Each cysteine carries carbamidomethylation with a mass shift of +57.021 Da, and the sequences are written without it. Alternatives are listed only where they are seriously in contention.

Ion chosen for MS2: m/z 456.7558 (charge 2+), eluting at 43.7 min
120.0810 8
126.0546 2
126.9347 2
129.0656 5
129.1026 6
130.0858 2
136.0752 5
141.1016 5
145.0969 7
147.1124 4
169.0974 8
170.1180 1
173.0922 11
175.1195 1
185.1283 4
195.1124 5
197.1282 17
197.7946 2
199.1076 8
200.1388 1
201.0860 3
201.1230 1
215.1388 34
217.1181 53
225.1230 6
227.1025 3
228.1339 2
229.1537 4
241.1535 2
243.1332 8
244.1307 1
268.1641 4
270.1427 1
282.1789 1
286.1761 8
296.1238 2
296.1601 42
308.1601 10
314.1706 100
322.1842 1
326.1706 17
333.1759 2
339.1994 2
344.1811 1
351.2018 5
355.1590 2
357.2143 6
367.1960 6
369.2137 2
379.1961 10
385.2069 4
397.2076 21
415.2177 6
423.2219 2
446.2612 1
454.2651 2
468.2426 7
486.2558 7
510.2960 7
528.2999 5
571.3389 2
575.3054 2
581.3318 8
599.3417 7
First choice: EITALAPPT
Conf.: secure, 99%
Elemental formula: C41H69N9O14 | Precursor mass error: +0.7 ppm | Backbone bonds with an ion: 6 of 8 | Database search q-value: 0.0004 | Cleavage: one end was not made by the enzyme | Order not shown by the fragments: E1-I2, P8-T9
Assignments:
  141.1016 int(AP-CO)
  145.0969 int(TA-CO)
  169.0974 int(AP)
  173.0922 int(TA)
  185.1283 int(AL)
  195.1124 int(PP)
  199.1076 y2-H2O
  215.1388 a2
  217.1181 y2
  225.1230 b2-H2O
  243.1332 b2
  268.1641 int(ITA-H2O)
  282.1789 int(LAP)
  286.1761 int(ITA)
  296.1601 y3-H2O
  314.1706 y3
  326.1706 b3-H2O
  344.1811 b3
  357.2143 int(TALA)
  367.1960 y4-H2O
  385.2069 y4
  397.2076 b4-H2O
  415.2177 b4
  510.2960 b5-H2O
  528.2999 b5
  581.3318 b6-H2O
  599.3417 b6

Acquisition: The digestion used trypsin. Fragmentation: HCD.